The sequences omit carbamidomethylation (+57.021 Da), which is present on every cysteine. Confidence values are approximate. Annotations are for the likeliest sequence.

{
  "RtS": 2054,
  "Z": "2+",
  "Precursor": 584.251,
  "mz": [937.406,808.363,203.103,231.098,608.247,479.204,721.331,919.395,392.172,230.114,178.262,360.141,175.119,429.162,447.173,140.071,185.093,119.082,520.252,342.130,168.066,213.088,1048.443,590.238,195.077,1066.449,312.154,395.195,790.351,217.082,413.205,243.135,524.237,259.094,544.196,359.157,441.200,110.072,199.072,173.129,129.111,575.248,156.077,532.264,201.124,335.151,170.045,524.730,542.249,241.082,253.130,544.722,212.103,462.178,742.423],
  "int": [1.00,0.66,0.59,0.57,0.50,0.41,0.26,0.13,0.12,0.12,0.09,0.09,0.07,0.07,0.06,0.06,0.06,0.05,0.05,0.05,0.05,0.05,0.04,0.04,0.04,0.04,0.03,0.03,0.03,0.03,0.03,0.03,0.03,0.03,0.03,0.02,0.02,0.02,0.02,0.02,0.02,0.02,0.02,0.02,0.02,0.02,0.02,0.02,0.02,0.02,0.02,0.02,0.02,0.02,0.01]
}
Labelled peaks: 175.119 y_1 +R, 335.151 y_2 +C, 392.172 y_3 +G, 479.204 y_4 +S, 608.247 y_5 +E, 721.331 y_6 +L, 808.363 y_7 +S, 937.406 y_8 +E, 1066.449 y_9 +Q(+0.98), 231.098 b_2 +TQ(+0.98), 360.141 b_3 +E, 447.173 b_4 +S, 462.178 y_4-NH3, 590.238 y_5-H2O, 790.351 y_7-H2O, 919.395 y_8-H2O, 1048.443 y_9-H2O, 213.088 b_2-H2O, 342.130 b_3-H2O, 429.162 b_4-H2O, 542.249 b_5-H2O, 203.103 a_2, 575.248 parent-H2O 2+, 173.129 int SL-CO, 199.072 int ES-H2O, 201.124 int SL, 217.082 int ES, 241.082 int Q(+0.98)E-H2O, 243.135 int LE, 259.094 int Q(+0.98)E
ID: TQ(+0.98)ESLESGCR
Chance of being right: 99%
PTMs: deamidation on Q2; Theoretical neutral mass: 1166.4874 Da; Matched intensity: 85%; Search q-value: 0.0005; From protein: Succinate dehydrogenase flavoprotein subunit (sdhA, Q2K3E5); Location: 489-498; Organism: Rhizobium etli; Residues the ladder does not order: none

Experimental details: Organism of origin: Rhizobium etli CFN 42. Recorded for this sample: strain: CFN42; material: free-living cells; setting: free-living culture; time: 6 h growth; medium: minimal medium with ammonium chloride and succinate. Peptides were produced with trypsin as the protease. Instrument and fragmentation method: LTQ, HCD.